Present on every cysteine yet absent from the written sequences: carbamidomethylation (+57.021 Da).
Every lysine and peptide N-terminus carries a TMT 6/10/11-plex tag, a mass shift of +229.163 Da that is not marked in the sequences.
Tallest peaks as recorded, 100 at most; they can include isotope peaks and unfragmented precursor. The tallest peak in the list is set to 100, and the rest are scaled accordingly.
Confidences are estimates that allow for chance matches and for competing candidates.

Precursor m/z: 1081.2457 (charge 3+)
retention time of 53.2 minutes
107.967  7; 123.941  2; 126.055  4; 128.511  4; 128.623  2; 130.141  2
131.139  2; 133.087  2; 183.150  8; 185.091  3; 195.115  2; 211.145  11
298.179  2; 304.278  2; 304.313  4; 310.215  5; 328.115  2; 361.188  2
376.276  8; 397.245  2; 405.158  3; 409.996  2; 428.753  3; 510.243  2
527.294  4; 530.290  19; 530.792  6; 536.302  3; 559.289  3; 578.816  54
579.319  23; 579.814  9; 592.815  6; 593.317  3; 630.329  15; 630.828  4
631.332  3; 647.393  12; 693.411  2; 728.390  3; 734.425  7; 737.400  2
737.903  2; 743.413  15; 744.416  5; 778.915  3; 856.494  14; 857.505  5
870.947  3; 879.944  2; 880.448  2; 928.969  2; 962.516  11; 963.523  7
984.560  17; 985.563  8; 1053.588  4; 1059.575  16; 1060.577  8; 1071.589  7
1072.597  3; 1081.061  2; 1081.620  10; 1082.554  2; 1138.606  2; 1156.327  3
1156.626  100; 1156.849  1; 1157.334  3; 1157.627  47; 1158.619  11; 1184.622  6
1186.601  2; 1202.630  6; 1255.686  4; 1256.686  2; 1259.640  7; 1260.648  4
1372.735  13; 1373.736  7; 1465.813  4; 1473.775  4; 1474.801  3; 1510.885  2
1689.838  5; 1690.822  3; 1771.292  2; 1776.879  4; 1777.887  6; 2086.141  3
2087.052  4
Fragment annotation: tag reporter (130.141), tag reporter (131.139), internal-PI-CO (183.150), internal-SP (185.091), internal-PP (195.115), internal-PI (211.145), internal-PIV (310.215), y(1) (376.276), internal-SPIV (397.245), y(8)++ (530.290), y(8)++ iso1 (530.792), b(3) (559.289), y(9)++ (578.816), y(9)++ iso1 (579.319), b(4) (630.329), b(4) iso1 (631.332), y(4) (647.393), y(5) (734.425), b(5) (743.413), b(5) iso1 (744.416), b(6) (856.494), b(6) iso1 (857.505), y(7) (962.516), y(7) iso1 (963.523), b(7) (984.560), b(7) iso1 (985.563), b(8)-H2O (1053.588), y(8) (1059.575), y(8) iso1 (1060.577), b(8) (1071.589), b(8) iso1 (1072.597), y(9)-H2O (1138.606), y(9) (1156.626), y(9) iso1 (1157.627), b(9)-H2O (1184.622), b(9) (1202.630), y(10) (1255.686), y(10) iso1 (1256.686), b(10) (1259.640), b(10) iso1 (1260.648), b(11) (1372.735), b(11) iso1 (1373.736), y(12) (1465.813), b(12) (1473.775), b(14) (1689.838), b(15) (1776.879), b(15) iso1 (1777.887)
Assignment: EAEALLQSMGLTTDSPIVPPPMSPSSK
Confidence: 99%
Mods: only the fixed ones | Precursor error: +3.9 ppm | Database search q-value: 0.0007 | Precursor neutral mass: 3240.715 Da | Order taken from the database: E1-E3, T13-D14, P16-I17, P21-M22, P24-S26

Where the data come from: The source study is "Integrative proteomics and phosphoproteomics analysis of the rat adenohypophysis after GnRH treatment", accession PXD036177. The sample is from Rattus norvegicus. The sample: material: adenohypophysis; multiplexed conditions: negative control and GnRH (gonadorelin) treated. enzyme=trypsin. Spectra were acquired by HCD fragmentation; the instrument was Q Exactive HF.